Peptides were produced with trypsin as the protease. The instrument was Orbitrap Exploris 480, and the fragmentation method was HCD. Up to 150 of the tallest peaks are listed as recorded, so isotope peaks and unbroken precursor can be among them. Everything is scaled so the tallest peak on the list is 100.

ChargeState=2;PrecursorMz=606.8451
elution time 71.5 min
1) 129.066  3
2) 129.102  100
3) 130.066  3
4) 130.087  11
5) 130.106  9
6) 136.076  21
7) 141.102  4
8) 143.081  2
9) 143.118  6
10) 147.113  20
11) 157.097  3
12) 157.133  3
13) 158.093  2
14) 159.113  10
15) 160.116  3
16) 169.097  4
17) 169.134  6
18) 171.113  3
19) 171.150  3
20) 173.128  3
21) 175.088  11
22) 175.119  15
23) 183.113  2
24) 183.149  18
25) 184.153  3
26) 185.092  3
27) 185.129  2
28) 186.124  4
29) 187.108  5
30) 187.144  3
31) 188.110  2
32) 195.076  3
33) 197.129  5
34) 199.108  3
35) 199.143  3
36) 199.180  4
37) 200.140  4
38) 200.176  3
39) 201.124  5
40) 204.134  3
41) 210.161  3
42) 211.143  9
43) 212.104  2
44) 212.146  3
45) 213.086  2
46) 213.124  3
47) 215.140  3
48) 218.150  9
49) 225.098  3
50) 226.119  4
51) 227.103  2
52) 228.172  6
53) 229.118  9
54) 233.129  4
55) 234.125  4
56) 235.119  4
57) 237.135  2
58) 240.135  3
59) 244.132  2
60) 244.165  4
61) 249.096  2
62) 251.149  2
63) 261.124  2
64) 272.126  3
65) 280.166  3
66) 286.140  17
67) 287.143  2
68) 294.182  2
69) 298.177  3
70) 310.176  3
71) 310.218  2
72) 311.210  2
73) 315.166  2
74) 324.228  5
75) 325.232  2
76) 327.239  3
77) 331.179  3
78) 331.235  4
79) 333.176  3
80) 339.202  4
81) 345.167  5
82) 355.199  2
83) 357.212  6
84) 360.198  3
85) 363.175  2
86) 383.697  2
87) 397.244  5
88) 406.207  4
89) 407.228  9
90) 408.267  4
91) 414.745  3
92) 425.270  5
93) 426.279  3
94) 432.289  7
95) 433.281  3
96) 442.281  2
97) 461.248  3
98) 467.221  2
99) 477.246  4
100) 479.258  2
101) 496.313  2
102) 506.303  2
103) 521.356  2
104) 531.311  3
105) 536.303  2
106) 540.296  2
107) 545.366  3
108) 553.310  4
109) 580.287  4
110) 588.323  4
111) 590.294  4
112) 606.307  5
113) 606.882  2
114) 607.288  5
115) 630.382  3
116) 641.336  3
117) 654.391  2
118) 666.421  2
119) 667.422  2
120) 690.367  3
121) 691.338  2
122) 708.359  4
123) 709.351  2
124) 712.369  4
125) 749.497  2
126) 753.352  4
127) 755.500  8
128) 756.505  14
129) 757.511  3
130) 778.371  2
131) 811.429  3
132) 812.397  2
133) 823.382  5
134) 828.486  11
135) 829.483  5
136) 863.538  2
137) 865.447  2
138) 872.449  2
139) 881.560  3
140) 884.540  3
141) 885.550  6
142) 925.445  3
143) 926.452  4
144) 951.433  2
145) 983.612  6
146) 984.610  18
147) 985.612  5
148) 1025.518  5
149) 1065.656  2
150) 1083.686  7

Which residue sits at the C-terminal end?
K (lysine).

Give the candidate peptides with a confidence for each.
IDGVPTVVVQ[Deamidated]GK
Reliability: 99%

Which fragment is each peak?
y1 (147.113) | y2 (204.134) | y3 (333.176) | y5 (531.311) | y6 (630.382) | y8 (828.486) | y8²⁺ (414.745) | b2 (229.118) | b3 (286.140) | y1-H2O (129.102) | y1-NH3 (130.087) | y2-H2O (186.124) | y2-NH3 (187.108) | y3-H2O (315.166) | y7-H2O²⁺ (357.212) | a2 (201.124) | y1-H2O+i (130.106) | b3+i (287.143) | y8+i (829.483)

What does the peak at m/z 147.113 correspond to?
m/z 147.113: y1, the last residue (K), charge 1+.